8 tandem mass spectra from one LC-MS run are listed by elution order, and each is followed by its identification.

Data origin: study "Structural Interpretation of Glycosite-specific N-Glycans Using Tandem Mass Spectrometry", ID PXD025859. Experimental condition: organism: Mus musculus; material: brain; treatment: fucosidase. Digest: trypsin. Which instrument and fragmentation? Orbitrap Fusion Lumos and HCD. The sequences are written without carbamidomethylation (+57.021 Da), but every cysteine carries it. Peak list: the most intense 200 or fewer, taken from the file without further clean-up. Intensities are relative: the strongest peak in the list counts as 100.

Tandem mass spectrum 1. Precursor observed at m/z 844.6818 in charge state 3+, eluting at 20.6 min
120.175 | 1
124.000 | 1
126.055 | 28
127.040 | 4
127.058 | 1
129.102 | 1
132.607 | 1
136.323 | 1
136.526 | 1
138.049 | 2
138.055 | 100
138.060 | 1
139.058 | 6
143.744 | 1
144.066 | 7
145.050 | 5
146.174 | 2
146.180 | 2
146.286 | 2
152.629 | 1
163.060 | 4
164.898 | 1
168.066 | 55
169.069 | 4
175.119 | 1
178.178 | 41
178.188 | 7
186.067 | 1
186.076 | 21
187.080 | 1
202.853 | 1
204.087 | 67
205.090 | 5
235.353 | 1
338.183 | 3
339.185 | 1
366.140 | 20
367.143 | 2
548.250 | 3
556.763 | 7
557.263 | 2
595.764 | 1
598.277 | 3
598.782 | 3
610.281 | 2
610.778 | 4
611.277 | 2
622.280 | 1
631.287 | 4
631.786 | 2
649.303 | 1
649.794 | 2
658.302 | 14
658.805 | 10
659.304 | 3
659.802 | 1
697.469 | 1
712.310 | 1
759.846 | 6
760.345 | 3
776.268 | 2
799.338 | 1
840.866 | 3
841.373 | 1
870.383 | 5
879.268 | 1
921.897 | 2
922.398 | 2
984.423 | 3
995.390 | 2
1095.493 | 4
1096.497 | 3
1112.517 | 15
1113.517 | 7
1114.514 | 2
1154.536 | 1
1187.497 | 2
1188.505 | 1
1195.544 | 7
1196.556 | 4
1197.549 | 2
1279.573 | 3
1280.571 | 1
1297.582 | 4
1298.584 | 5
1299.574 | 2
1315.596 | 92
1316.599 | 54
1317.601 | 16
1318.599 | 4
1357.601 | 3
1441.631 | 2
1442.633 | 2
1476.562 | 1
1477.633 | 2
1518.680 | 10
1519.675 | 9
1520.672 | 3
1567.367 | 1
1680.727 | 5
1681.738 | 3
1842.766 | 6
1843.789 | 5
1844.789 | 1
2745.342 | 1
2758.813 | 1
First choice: KN[+1419.5022]ASNMEYR 90%
PTMs: an N-glycan of composition HexNAc3Hex5 on N2; Error: +5.2 ppm; Residues the ladder does not order: N5-E7
Explained peaks: 138.06 ox HexNAc fragment, 1315.60 Y1, 204.09 ox HexNAc, 168.07 ox HexNAc-2H2O, 1316.60 Y1+i, 186.08 ox HexNAc-H2O, 366.14 ox HexHexNAc, 1317.60 Y1+2i, 1112.52 Y0, 658.30 Y1^2, 658.81 Y1^2+i, 1518.68 Y2, 1519.68 Y2+i, 144.07 ox HexNAc fragment, 1113.52 Y0+i, 556.76 Y0^2, 759.85 Y2^2, 1842.77 Y4, 139.06 ox HexNAc fragment+i, 205.09 ox HexNAc+i, 1680.73 Y3, 870.38 y7, 169.07 ox HexNAc-2H2O+i, 1318.60 Y1+3i, 1681.74 Y3+i, 338.18 y2, 1520.67 Y2+2i, 840.87 Y3^2, 760.35 Y2^2+i, 659.30 Y1^2+2i, 984.42 y8, 557.26 Y0^2+i, 1114.51 Y0+2i, 921.90 Y4^2, 922.40 Y4^2+i, 367.14 ox HexHexNAc+i, 841.37 Y3^2+i, 799.34 y6, 339.19 y2+i, 659.80 Y1^2+3i, 712.31 y5, 187.08 ox HexNAc-H2O+i, 175.12 y1

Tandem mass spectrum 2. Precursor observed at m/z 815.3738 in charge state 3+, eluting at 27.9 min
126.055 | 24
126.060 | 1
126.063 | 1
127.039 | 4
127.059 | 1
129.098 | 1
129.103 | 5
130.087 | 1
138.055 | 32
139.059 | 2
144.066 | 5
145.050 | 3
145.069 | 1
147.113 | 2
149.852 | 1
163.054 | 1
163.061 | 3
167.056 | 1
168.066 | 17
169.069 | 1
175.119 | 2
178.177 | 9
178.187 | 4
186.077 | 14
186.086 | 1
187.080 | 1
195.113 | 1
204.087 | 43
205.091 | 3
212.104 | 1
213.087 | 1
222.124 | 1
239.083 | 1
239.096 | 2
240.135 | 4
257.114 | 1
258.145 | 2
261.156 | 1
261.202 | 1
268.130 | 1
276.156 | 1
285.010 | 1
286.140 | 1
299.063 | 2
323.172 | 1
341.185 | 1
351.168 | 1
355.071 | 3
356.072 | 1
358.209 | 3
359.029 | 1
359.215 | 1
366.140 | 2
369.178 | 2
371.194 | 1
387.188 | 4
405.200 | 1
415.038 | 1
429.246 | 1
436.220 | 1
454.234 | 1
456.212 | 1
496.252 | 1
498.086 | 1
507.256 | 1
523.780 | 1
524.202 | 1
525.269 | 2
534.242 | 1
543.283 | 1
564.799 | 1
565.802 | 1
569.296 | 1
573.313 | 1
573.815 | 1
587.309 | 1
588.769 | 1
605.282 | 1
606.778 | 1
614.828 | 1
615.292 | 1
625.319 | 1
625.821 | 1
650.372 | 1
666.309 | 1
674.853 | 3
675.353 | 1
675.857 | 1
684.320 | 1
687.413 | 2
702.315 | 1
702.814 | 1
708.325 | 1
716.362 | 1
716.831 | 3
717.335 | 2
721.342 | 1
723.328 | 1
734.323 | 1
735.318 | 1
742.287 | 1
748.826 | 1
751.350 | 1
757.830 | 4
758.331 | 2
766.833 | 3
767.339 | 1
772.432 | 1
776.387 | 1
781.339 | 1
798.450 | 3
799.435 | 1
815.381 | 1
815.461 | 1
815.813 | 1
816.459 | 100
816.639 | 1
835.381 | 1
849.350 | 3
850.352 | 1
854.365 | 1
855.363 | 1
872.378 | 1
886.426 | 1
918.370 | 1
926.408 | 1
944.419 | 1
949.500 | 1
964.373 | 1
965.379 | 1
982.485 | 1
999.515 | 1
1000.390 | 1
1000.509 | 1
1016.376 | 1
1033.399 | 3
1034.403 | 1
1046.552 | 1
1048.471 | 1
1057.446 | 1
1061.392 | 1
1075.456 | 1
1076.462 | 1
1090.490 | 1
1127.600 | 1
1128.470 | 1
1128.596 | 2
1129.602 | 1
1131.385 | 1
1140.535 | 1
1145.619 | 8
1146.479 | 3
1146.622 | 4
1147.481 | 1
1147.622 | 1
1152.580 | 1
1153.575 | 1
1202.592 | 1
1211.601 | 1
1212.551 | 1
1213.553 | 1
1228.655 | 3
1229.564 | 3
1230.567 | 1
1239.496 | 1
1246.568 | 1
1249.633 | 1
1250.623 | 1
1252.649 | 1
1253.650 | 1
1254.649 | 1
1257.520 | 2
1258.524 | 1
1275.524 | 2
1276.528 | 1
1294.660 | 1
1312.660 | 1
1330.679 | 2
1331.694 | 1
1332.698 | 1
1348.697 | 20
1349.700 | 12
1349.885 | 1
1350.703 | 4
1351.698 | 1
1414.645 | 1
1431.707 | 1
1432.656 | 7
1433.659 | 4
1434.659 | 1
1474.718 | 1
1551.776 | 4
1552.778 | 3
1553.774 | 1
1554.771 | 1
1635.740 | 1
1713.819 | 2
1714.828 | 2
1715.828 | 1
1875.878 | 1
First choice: VPGN[+1298.4760]QTSTTLK 90%
PTMs: an N-glycan of composition HexNAc4Hex3 on N4; Error: +6.1 ppm; Residues the ladder does not order: G3-Q5, T6-L10
Explained peaks: 204.09 ox HexNAc, 138.06 ox HexNAc fragment, 1348.70 Y1, 168.07 ox HexNAc-2H2O, 186.08 ox HexNAc-H2O, 1349.70 Y1+i, 1145.62 Y0, 144.07 ox HexNAc fragment, 129.10 y1-18, 1551.78 Y2, 1146.62 Y0+i, 1350.70 Y1+2i, 1552.78 Y2+i, 674.85 Y1^2, 205.09 ox HexNAc+i, 366.14 ox HexHexNAc, 139.06 ox HexNAc fragment+i, 147.11 y1, 675.35 Y1^2+i, 1553.77 Y2+2i, 1046.55 y10, 130.09 y1-17, 187.08 ox HexNAc-H2O+i, 351.17 b4-17, 776.39 Y2^2, 573.31 Y0^2, 650.37 y6, 1147.62 Y0+2i, 523.78 y10^2, 169.07 ox HexNAc-2H2O+i, 145.07 ox HexNAc fragment+i, 1351.70 Y1+3i, 999.52 b10, 949.50 y9, 675.86 Y1^2+2i, 573.82 Y0^2+i, 1554.77 Y2+3i

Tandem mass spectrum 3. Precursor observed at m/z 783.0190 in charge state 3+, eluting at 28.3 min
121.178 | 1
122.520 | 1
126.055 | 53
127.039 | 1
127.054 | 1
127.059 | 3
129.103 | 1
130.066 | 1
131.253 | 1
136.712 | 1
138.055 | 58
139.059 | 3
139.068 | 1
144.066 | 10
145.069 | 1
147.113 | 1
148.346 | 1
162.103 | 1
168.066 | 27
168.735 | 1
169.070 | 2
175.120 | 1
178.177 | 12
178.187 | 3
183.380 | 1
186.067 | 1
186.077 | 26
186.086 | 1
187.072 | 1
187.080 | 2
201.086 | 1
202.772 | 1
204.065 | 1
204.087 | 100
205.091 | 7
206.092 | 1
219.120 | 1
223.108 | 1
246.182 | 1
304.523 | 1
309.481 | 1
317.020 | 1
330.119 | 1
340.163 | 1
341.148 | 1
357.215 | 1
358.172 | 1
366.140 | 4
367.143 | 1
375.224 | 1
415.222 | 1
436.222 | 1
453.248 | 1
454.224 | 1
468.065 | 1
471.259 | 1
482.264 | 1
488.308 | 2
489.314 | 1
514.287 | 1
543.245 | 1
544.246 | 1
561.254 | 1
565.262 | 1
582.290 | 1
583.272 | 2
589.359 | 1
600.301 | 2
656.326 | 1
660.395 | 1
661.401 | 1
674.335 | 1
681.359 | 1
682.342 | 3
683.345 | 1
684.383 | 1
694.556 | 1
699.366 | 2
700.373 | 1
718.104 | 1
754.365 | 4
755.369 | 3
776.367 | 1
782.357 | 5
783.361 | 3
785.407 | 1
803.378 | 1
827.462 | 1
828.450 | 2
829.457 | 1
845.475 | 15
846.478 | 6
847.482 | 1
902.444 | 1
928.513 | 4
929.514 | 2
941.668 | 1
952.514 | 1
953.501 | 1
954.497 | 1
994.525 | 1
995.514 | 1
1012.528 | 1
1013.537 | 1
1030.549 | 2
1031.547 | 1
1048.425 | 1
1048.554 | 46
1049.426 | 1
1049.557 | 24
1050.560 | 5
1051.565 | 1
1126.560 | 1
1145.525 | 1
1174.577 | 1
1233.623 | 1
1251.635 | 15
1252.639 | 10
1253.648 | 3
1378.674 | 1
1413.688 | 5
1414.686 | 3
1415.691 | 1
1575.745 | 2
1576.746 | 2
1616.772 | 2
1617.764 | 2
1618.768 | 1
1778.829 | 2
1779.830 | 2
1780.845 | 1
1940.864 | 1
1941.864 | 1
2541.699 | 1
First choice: AN[+1501.5553]ATIEVK 90%
PTMs: an N-glycan of composition HexNAc5Hex3 on N2; Error: +6.1 ppm; Residues the ladder does not order: A1-N2
Explained peaks: 204.09 ox HexNAc, 138.06 ox HexNAc fragment, 1048.55 Y1, 168.07 ox HexNAc-2H2O, 186.08 ox HexNAc-H2O, 1049.56 Y1+i, 845.48 Y0, 1251.64 Y2, 144.07 ox HexNAc fragment, 1252.64 Y2+i, 205.09 ox HexNAc+i, 846.48 Y0+i, 1050.56 Y1+2i, 1413.69 Y3, 366.14 ox HexHexNAc, 1414.69 Y3+i, 139.06 ox HexNAc fragment+i, 682.34 b7-17, 1253.65 Y2+2i, 1575.75 Y4, 600.30 b6, 1576.75 Y4+i, 583.27 b6-17, 169.07 ox HexNAc-2H2O+i, 488.31 y4, 187.08 ox HexNAc-H2O+i, 699.37 b7, 453.25 b5-18, 1415.69 Y3+2i, 589.36 y5, 660.40 y6, 375.22 y3, 847.48 Y0+2i, 582.29 b6-18, 681.36 b7-18, 357.22 y3-18, 186.09 int. NA, 1051.57 Y1+3i, 683.35 b7-17+i, 129.10 y1-18, 367.14 ox HexHexNAc+i, 661.40 y6+i, 700.37 b7+i, 206.09 ox HexNAc+2i, 145.07 ox HexNAc fragment+i, 489.31 y4+i, 415.22 int. ATIE

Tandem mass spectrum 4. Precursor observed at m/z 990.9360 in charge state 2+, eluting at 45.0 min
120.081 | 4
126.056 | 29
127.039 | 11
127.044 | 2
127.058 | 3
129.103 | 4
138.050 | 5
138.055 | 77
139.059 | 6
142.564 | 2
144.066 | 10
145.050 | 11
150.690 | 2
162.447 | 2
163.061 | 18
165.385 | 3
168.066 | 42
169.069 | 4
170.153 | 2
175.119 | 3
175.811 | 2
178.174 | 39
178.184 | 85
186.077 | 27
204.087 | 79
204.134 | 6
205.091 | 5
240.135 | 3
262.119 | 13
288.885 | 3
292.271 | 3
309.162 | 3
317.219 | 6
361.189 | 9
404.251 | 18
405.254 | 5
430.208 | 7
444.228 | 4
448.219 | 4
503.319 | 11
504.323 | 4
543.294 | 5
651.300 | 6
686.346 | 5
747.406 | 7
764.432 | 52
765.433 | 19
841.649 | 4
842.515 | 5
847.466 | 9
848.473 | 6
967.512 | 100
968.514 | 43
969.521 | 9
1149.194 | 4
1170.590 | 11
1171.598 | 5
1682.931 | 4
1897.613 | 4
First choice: FN[+1216.4229]VSLGK 90%
PTMs: an N-glycan of composition HexNAc2Hex5 on N2; Error: +5.9 ppm; Residues the ladder does not order: F1-N2, G6-K7
Explained peaks: 967.51 Y1, 204.09 ox HexNAc, 138.06 ox HexNAc fragment, 764.43 Y0, 968.51 Y1+i, 168.07 ox HexNAc-2H2O, 186.08 ox HexNAc-H2O, 765.43 Y0+i, 404.25 y4, 262.12 b2, 1170.59 Y2, 503.32 y5, 144.07 ox HexNAc fragment, 361.19 b3, 969.52 Y1+2i, 430.21 b4-18, 204.13 y2, 317.22 y3, 139.06 ox HexNAc fragment+i, 543.29 b5-18, 1171.60 Y2+i, 405.25 y4+i, 205.09 ox HexNAc+i, 129.10 y1-18, 120.08 imm. F, 448.22 b4, 504.32 y5+i, 169.07 ox HexNAc-2H2O+i

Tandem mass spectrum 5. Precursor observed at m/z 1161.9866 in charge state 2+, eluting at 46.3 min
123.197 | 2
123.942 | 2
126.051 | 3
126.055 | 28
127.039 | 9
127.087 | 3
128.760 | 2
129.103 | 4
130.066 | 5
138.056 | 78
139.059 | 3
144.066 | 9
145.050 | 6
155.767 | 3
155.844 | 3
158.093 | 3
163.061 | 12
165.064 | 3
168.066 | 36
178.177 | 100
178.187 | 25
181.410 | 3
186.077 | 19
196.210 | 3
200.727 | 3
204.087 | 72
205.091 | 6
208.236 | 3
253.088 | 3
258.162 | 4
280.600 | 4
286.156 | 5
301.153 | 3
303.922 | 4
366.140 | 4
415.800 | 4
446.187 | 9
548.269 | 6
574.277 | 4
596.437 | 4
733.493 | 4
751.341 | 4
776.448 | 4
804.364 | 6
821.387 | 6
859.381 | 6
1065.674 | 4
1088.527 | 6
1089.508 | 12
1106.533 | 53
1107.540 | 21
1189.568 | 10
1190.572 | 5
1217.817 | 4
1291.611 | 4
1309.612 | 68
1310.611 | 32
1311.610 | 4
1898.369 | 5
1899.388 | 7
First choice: VWCLGN[+1216.4229]ETK 90%
PTMs: an N-glycan of composition HexNAc2Hex5 on N6; Error: +5.7 ppm; Protein match: Roundabout homolog 1 (Robo1, O89026); Position in protein: 776-784; Residues the ladder does not order: V1-W2, G5-E7, T8-K9
Explained peaks: 138.06 ox HexNAc fragment, 204.09 ox HexNAc, 1309.61 Y1, 1106.53 Y0, 168.07 ox HexNAc-2H2O, 1310.61 Y1+i, 1107.54 Y0+i, 186.08 ox HexNAc-H2O, 144.07 ox HexNAc fragment, 446.19 b3, 205.09 ox HexNAc+i, 821.39 y7, 859.38 b7, 804.36 y7-17, 548.27 y5, 286.16 b2, 258.16 a2, 366.14 ox HexHexNAc, 129.10 y1-18, 1311.61 Y1+2i, 139.06 ox HexNAc fragment+i

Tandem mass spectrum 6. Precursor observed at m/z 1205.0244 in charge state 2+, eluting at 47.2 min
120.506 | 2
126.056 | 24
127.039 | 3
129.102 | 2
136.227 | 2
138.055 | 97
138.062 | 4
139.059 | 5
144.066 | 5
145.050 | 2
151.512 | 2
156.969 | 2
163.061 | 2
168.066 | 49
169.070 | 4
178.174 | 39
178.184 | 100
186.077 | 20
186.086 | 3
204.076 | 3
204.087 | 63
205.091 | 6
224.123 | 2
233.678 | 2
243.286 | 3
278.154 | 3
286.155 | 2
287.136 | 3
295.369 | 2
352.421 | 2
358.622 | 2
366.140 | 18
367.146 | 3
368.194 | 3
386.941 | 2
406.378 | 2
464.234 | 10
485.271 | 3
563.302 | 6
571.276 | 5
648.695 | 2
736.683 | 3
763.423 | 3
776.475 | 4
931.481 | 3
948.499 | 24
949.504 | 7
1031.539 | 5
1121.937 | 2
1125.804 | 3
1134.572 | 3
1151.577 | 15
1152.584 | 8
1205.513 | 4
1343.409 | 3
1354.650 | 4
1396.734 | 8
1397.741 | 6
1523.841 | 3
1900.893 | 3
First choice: N[+1460.5288]ATVVWMK 90%
PTMs: an N-glycan of composition HexNAc4Hex4 on N1; Error: +6.5 ppm; Residues the ladder does not order: N1-A2, M7-K8
Explained peaks: 138.06 ox HexNAc fragment, 204.09 ox HexNAc, 168.07 ox HexNAc-2H2O, 948.50 Y0, 186.08 ox HexNAc-H2O, 366.14 ox HexHexNAc, 1151.58 Y1, 464.23 y3, 1152.58 Y1+i, 949.50 Y0+i, 563.30 y4, 205.09 ox HexNAc+i, 139.06 ox HexNAc fragment+i, 144.07 ox HexNAc fragment, 169.07 ox HexNAc-2H2O+i, 1354.65 Y2, 763.42 y6, 485.27 b5, 368.19 b4-18, 278.15 y2, 186.09 b2, 287.14 b3, 367.15 ox HexHexNAc+i, 286.16 int. VW, 129.10 y1-18

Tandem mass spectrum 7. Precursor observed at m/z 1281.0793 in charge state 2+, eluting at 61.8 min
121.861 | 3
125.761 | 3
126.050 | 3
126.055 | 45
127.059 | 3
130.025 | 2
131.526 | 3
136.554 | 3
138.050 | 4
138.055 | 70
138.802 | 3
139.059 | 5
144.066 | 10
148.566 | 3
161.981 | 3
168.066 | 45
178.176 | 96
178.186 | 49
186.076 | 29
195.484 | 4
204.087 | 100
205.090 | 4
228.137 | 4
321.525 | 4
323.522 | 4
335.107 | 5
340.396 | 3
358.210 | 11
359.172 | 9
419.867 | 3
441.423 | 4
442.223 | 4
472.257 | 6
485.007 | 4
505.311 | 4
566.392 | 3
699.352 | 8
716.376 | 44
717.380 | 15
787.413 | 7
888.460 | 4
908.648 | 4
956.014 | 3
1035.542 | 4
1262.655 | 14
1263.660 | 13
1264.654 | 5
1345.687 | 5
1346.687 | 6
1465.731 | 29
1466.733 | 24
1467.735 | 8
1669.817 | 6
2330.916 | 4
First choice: INFTAPFNPNK with an N-glycan of about 1298 Da, composition not settled 90%
Explained peaks: 204.09 ox HexNAc, 138.06 ox HexNAc fragment, 168.07 ox HexNAc-2H2O, 716.38 y6, 186.08 ox HexNAc-H2O, 1465.73 Y1, 1466.73 Y1+i, 717.38 y6+i, 1262.66 Y0, 1263.66 Y0+i, 358.21 y3, 144.07 ox HexNAc fragment, 359.17 int. PFN, 1467.74 Y1+2i, 699.35 y6-17, 787.41 y7, 472.26 y4, 1264.65 Y0+2i, 139.06 ox HexNAc fragment+i, 888.46 y8, 205.09 ox HexNAc+i, 228.14 b2

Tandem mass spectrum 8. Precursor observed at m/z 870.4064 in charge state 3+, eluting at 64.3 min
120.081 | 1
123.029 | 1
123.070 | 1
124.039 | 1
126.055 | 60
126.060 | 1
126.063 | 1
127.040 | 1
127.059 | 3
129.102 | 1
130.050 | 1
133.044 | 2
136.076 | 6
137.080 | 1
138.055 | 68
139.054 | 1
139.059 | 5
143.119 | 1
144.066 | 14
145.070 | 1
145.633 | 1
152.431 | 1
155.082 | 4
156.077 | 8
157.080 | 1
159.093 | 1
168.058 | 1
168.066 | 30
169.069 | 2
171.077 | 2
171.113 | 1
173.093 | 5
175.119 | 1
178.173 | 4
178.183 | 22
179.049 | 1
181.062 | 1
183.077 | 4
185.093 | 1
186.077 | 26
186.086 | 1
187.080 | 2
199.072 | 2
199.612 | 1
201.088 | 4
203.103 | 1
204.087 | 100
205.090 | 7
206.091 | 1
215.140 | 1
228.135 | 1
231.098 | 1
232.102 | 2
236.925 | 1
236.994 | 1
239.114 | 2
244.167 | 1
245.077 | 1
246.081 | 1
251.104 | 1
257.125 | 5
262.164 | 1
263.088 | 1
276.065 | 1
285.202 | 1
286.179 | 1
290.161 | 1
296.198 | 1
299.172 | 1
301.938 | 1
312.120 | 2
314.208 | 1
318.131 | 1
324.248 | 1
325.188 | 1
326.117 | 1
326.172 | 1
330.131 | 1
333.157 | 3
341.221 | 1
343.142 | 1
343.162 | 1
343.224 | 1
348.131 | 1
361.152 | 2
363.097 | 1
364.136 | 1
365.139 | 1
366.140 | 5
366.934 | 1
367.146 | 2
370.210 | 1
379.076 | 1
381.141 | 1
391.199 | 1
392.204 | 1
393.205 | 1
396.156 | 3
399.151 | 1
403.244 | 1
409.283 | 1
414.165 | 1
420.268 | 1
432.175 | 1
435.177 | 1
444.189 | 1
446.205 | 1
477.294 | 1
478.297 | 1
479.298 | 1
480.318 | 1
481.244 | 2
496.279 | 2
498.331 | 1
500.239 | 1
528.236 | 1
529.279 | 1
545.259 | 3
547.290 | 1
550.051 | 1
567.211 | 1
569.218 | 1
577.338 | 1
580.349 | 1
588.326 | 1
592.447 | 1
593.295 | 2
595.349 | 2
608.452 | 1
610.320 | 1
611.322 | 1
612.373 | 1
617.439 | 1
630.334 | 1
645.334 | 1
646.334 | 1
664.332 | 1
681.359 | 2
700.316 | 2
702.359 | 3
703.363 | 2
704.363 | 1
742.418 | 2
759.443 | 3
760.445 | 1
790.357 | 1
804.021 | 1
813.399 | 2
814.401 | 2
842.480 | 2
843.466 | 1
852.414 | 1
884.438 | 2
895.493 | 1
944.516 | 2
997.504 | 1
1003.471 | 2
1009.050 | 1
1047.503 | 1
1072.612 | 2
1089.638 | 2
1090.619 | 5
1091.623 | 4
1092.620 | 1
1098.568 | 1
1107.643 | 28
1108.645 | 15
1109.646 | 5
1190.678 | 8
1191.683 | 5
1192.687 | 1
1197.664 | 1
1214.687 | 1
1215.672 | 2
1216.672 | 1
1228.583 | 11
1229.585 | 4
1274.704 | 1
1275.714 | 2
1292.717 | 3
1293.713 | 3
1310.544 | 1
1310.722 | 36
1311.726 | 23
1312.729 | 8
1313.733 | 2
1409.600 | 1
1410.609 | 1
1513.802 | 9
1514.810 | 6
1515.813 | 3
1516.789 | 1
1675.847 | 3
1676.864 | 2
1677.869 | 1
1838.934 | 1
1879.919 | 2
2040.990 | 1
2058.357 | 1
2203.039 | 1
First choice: VLTLAN[+1501.5553]FTTK 90%
PTMs: an N-glycan of composition HexNAc5Hex3 on N6; Error: +3.2 ppm; Protein match: Thy-1 membrane glycoprotein (Thy1, P01831); Position in protein: 89-98; Residues the ladder does not order: V1-L2, T3-L4, T8-K10
Explained peaks: 204.09 ox HexNAc, 138.06 ox HexNAc fragment, 1310.72 Y1, 168.07 ox HexNAc-2H2O, 1107.64 Y0, 186.08 ox HexNAc-H2O, 1311.73 Y1+i, 1108.65 Y0+i, 144.07 ox HexNAc fragment, 1513.80 Y2, 1312.73 Y1+2i, 205.09 ox HexNAc+i, 1514.81 Y2+i, 1109.65 Y0+2i, 366.14 ox HexHexNAc, 139.06 ox HexNAc fragment+i, 759.44 b7, 1515.81 Y2+2i, 1675.85 Y3, 333.16 int. ANF, 496.28 y4, 1676.86 Y3+i, 169.07 ox HexNAc-2H2O+i, 593.30 y5-17, 1313.73 Y1+3i, 742.42 b7-17, 842.48 b8-18, 187.08 ox HexNAc-H2O+i, 595.35 b6-17, 944.52 b9-17, 367.15 ox HexHexNAc+i, 681.36 y6, 186.09 int. AN, 612.37 b6, 664.33 y6-17, 120.08 imm. F, 203.10 int. TT, 895.49 y8, 760.45 b7+i, 610.32 y5, 1677.87 Y3+2i, 299.17 int. LAN, 215.14 int. LT, 286.18 int. TLA, 145.07 ox HexNAc fragment+i, 206.09 ox HexNAc+2i, 185.09 int. TT-18, 129.10 y1-18